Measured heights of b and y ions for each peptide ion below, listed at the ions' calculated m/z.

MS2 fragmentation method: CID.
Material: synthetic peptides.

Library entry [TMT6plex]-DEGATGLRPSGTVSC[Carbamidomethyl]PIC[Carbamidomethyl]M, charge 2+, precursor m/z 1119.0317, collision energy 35
345.197 | 15 b1+
474.240 | 16 b2+
520.226 | 18 y4+
531.261 | 8 b3+
602.298 | 11 b4+
635.833 | 1 b11++
680.256 | 6 y5+
686.357 | 5 b12++
703.346 | 8 b5+
735.891 | 8 b13++
760.367 | 11 b6+
767.288 | 4 y6+
767.862 | 1 y14++
779.407 | 10 b14++
853.905 | 3 y16++
859.422 | 54 b15++
873.452 | 15 b7+
907.949 | 34 b16++
946.937 | 2 y18++
964.491 | 100 b17++
967.405 | 1 y8+
1024.426 | 2 y9+
1029.553 | 32 b8+
1044.506 | 69 b18++
1126.605 | 1 b9+
1208.511 | 16 y11+
1213.637 | 5 b10+
1270.659 | 3 b11+
1364.612 | 15 y12+
1371.707 | 5 b12+
1470.775 | 20 b13+
1477.696 | 4 y13+
1534.717 | 14 y14+
1557.807 | 12 b14+
1635.765 | 11 y15+
1706.802 | 3 y16+
1717.838 | 10 b15+
1763.824 | 18 y17+
1892.866 | 21 y18+
1927.974 | 8 b17+

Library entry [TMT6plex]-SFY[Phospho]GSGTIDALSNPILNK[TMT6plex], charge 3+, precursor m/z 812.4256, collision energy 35
317.202 | 1 b1+
358.747 | 9 y4++
376.276 | 78 y1+
407.273 | 27 y5++
464.271 | 17 b2+
490.319 | 89 y2+
507.811 | 10 y7++
564.353 | 11 y8++
599.871 | 11 y9++
603.403 | 100 y3+
657.385 | 24 y10++
707.300 | 22 b3+
713.927 | 60 y11++
716.487 | 46 y4+
764.322 | 39 b4+
792.962 | 72 y13++
813.540 | 1 y5+
836.478 | 5 y14++
851.354 | 11 b5+
864.988 | 10 y15++
908.375 | 66 b6+
927.582 | 40 y6+
986.503 | 11 y16++
1009.423 | 13 b7+
1014.615 | 37 y7+
1060.037 | 10 y17++
1122.507 | 20 b8+
1127.699 | 6 y8+
1198.736 | 2 y9+
1237.534 | 11 b9+
1308.571 | 13 b10+
1313.763 | 2 y10+
1421.655 | 11 b11+
1508.687 | 2 b12+
1527.894 | 1 y12+
1622.730 | 15 b13+

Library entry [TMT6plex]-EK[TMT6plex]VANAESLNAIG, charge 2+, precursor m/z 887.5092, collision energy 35
536.332 | 1 b6++
600.853 | 7 b7++
644.369 | 4 b8++
700.911 | 8 b9++
757.933 | 42 b10++
793.451 | 100 b11++
849.993 | 56 b12++
1071.656 | 1 b6+
1200.699 | 2 b7+

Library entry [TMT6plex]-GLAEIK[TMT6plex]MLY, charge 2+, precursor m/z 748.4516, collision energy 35
287.192 | 5 b1+
400.276 | 10 b2+
471.313 | 8 b3+
535.852 | 33 b6++
600.355 | 24 b4+
601.373 | 74 b7++
657.915 | 100 b8++
713.440 | 8 b5+
783.464 | 12 y4+
896.548 | 18 y5+
1025.590 | 8 y6+
1070.697 | 1 b6+
1096.627 | 14 y7+
1209.711 | 3 y8+

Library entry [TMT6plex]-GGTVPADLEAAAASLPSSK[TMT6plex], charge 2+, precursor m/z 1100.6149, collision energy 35
344.213 | 3 b2+
376.276 | 5 y1+
445.261 | 22 b3+
463.308 | 5 y2+
544.329 | 50 b4+
550.340 | 3 y3+
641.382 | 4 b5+
647.393 | 100 y4+
712.419 | 5 b6+
760.477 | 16 y5+
827.446 | 83 b7+
828.954 | 2 y15++
847.509 | 31 y6+
918.546 | 24 y7+
929.012 | 2 y17++
940.530 | 9 b8+
989.583 | 24 y8+
1060.620 | 11 y9+
1069.573 | 20 b9+
1131.657 | 17 y10+
1140.610 | 15 b10+
1211.647 | 22 b11+
1260.700 | 7 y11+
1282.684 | 25 b12+
1353.721 | 22 b13+
1373.784 | 58 y12+
1440.753 | 18 b14+
1488.811 | 6 y13+
1553.837 | 20 b15+
1559.848 | 2 y14+
1656.901 | 61 y15+
1737.922 | 3 b17+
1755.969 | 3 y16+
1824.954 | 3 b18+